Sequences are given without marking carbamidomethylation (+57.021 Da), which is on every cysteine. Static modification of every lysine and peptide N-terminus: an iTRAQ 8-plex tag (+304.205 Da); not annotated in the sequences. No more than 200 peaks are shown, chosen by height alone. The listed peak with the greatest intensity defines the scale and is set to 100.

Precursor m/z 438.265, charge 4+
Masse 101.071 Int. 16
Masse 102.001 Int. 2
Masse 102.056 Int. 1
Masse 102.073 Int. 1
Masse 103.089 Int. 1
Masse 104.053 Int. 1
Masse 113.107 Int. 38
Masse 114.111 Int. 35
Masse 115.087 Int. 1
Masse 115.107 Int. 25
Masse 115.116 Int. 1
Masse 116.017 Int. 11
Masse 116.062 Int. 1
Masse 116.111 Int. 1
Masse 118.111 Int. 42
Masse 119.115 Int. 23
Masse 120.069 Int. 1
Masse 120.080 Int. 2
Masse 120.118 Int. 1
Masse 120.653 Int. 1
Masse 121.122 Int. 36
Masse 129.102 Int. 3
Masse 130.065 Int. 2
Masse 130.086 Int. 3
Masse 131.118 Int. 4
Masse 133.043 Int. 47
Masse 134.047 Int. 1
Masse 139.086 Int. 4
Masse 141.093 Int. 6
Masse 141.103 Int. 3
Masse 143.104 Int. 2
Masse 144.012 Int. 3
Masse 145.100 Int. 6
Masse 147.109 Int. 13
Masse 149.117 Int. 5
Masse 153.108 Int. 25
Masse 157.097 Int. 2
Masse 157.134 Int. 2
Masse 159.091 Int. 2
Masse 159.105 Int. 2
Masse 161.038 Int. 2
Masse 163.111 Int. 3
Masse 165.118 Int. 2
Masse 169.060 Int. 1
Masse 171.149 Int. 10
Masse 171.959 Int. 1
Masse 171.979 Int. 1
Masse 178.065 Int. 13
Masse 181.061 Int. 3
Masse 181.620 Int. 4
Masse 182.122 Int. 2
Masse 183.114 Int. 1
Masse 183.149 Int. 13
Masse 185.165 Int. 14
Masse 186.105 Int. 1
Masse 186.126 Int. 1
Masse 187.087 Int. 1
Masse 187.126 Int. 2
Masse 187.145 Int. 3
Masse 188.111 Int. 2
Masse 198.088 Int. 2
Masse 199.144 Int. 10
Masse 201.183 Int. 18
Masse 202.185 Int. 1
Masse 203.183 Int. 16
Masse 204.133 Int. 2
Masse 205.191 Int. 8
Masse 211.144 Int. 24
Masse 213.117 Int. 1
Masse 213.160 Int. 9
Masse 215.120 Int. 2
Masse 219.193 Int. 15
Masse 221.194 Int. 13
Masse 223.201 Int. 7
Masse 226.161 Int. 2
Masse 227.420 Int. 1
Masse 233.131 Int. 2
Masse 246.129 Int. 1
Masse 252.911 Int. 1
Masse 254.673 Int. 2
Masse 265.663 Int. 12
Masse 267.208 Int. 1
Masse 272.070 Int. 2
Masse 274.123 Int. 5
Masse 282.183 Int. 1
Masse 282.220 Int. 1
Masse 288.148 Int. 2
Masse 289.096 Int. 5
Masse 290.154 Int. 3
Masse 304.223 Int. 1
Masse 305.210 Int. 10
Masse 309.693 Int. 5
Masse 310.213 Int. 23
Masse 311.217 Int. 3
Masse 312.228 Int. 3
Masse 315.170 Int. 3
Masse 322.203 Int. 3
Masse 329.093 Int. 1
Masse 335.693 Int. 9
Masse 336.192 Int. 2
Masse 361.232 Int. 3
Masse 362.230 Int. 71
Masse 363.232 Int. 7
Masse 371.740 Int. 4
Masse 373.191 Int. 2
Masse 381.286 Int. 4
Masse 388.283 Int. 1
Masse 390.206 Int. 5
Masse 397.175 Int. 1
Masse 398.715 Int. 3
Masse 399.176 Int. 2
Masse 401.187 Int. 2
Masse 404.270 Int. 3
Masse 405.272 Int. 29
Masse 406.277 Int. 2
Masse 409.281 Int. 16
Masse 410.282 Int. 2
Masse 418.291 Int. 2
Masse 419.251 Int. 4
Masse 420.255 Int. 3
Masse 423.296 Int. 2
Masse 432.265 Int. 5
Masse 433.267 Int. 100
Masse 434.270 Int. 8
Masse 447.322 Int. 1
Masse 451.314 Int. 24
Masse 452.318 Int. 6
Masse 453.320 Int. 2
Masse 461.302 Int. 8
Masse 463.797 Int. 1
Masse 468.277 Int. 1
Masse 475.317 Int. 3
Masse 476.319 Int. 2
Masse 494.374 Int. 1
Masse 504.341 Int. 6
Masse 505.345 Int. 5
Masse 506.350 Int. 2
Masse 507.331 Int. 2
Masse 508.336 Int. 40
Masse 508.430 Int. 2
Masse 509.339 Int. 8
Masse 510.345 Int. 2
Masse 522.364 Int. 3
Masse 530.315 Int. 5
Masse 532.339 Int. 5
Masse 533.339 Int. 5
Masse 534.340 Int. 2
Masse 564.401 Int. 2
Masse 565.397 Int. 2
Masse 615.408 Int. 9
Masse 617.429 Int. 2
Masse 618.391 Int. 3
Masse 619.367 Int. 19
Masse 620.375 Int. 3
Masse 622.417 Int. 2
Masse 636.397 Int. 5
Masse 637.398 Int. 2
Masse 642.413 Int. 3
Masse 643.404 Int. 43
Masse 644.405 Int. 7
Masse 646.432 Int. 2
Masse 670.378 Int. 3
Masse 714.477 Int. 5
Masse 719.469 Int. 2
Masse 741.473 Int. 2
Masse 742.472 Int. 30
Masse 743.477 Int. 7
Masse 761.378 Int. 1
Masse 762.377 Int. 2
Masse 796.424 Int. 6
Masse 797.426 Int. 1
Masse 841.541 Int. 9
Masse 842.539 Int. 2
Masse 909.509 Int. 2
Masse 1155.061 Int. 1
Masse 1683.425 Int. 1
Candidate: GAPLVVICQGK, probability 99%
Theoretical neutral mass: 1749.0432 Da
Intensity explained: 68%
Bonds covered: 10 of 10
Residues the ladder does not order: none
Labelled peaks: [(101.071, "immonium Q"), (102.073, "immonium Q isotope"), (113.107, "reporter"), (114.111, "reporter"), (115.107, "reporter"), (115.116, "reporter"), (116.111, "reporter"), (118.111, "reporter"), (119.115, "reporter"), (120.118, "reporter"), (121.122, "reporter"), (133.043, "immonium C(cam)"), (134.047, "immonium C(cam) isotope"), (171.149, "int. VV-CO"), (183.149, "int. PL-CO"), (185.165, "int. LV-CO"), (199.144, "int. VV"), (211.144, "int. PL"), (213.160, "int. LV"), (226.161, "y1++"), (254.673, "y2++"), (289.096, "int. CQ"), (305.210, "tag ion"), (310.213, "int. PLV"), (311.217, "int. PLV isotope"), (312.228, "int. LVV"), (362.230, "b1"), (363.232, "b1 isotope"), (373.191, "int. VIC"), (390.206, "y4-NH3++"), (398.715, "y4++"), (405.272, "a2"), (406.277, "a2 isotope"), (409.281, "int. PLVV"), (410.282, "int. PLVV isotope"), (433.267, "b2"), (434.270, "b2 isotope"), (451.314, "y1"), (452.318, "y1 isotope"), (453.320, "y1 2nd isotope"), (508.336, "y2"), (509.339, "y2 isotope"), (510.345, "y2 2nd isotope"), (522.364, "int. PLVVI"), (530.315, "b3"), (615.408, "a4"), (619.367, "y3-NH3"), (620.375, "y3-NH3 isotope"), (636.397, "y3"), (637.398, "y3 isotope"), (643.404, "b4"), (644.405, "b4 isotope"), (714.477, "a5"), (742.472, "b5"), (743.477, "b5 isotope"), (796.424, "y4"), (797.426, "y4 isotope"), (841.541, "b6"), (842.539, "b6 isotope"), (909.509, "y5")]

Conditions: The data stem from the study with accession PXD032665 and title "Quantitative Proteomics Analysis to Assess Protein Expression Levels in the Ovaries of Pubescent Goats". The specimen is from Capra hircus. Proteolysis: trypsin. The data come from Q Exactive HF.